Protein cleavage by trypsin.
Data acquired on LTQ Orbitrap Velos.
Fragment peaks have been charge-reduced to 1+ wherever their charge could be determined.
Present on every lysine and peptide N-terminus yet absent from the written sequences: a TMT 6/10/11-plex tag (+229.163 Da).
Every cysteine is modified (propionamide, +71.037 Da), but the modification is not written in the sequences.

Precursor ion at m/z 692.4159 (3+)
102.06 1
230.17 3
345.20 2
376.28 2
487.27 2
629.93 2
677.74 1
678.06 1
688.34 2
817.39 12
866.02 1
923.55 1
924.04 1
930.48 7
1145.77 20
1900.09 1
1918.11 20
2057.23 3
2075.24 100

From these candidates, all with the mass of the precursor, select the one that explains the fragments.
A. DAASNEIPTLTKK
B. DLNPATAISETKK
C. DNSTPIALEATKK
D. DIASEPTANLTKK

Choice A, DAASNEIPTLTKK. Series b and y, matched ions: 7 for A, 3 for B, 3 for C and 3 for D.

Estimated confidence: high
Ions assigned:
y(1): 376.28
y(6): 1145.77
y(7)++: 629.93
b(1): 345.20
b(3): 487.27
b(6): 817.39
b(7): 930.48
precursor: 2075.24
imm. E: 102.06
tag ion: 230.17